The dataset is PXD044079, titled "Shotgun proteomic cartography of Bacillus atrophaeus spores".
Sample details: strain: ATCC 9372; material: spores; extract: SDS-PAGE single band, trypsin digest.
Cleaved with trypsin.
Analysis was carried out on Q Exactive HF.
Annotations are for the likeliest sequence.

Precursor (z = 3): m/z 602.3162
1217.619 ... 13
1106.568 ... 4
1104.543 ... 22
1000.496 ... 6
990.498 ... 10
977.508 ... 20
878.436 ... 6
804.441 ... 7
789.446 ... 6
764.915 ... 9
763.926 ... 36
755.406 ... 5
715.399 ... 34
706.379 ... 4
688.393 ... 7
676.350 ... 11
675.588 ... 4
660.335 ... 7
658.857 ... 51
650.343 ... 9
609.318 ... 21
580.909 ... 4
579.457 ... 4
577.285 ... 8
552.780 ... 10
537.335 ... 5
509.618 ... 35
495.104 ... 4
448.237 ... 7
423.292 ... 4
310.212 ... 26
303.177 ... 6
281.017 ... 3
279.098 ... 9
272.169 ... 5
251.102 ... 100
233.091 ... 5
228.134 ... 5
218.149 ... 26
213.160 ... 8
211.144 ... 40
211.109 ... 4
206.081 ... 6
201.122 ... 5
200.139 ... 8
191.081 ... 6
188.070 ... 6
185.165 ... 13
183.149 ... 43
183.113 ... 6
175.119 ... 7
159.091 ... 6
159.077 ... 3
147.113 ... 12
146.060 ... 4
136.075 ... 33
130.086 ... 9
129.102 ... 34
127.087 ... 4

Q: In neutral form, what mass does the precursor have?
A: With 1.00728 as the proton mass, (m/z − 1.00728) × 3 = 1803.927 Da.

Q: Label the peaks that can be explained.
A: y1 +K at 147.113 | y2 +A at 218.149 | y4 +TE at 448.237 | y5 +E at 577.285 | y6 +V at 676.350 | y7 +K at 804.441 | y9 +GE at 990.498 | y10 +N at 1104.543 | y10++ at 552.780 | y11 +I at 1217.619 | y11++ at 609.318 | y12++ +V at 658.857 | y13++ +L at 715.399 | y14++ +P at 763.926 | y14+++ at 509.618 | b2 +DY at 279.098 | y1-H2O at 129.102 | y1-NH3 at 130.086 | y2-H2O at 200.139 | y2-NH3 at 201.122 | y12-NH3++ at 650.343 | y14-NH3++ at 755.406 | a2 at 251.102 | internal-PL-CO at 183.149 | internal-LV-CO at 185.165 | internal-PL at 211.144 | internal-LV at 213.160 | internal-IN at 228.134 | internal-PLV at 310.212 | internal-PLVIN at 537.335 | immonium Y at 136.075

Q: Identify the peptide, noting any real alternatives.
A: DYPLVINGEKVETEAK
Confidence: very high